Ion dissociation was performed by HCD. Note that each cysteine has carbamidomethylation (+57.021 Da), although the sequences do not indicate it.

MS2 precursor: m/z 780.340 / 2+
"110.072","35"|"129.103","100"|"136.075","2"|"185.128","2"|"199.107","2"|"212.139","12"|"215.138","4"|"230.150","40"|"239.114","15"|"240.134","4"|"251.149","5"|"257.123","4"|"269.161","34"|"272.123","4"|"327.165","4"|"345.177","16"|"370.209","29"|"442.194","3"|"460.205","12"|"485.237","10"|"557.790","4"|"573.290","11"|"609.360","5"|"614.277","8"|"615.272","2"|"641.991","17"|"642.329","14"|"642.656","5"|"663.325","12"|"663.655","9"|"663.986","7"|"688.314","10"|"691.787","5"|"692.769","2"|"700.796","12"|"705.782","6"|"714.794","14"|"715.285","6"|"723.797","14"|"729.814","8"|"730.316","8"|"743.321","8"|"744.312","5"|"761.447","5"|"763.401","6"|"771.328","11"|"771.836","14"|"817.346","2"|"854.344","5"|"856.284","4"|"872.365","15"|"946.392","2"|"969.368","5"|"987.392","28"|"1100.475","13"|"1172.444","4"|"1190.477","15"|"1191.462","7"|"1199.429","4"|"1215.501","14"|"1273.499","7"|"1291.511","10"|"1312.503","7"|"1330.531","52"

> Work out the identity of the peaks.
ion	m/z
H immonium	110.072
b2-H2O	212.139
b2	230.150
int(TH)	239.114
y2-H2O	251.149
y2	269.161
b3-H2O	327.165
b3	345.177
y3	370.209
b4-H2O	442.194
b4	460.205
y4	485.237
b5	573.290
y5	614.277
b6	688.314
b12-H2O++	705.782
b12++	714.794
y12++	729.814
y12++ M+1	730.316
y6	743.321
parent-H2O++	771.328
parent-H2O++ M+1	771.836
y7	872.365
b8	946.392
y8	987.392
y9	1100.475
b10	1190.477
y10	1215.501
b11-H2O	1273.499
b11	1291.511
y11	1330.531

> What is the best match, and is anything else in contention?
TKDDLDEEEDTHL
Est. probability: 99%

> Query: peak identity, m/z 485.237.
At m/z 485.237: y4, corresponding to the last 4 residues (DTHL), charge 1+.

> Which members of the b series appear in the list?
b2, b3, b4, b5, b6, b8, b10, b11 and b12.

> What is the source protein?
Podocalyxin (PODXL, O00592), residues 546 to 558.

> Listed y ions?
y2, y3, y4, y5, y6, y7, y8, y9, y10, y11 and y12.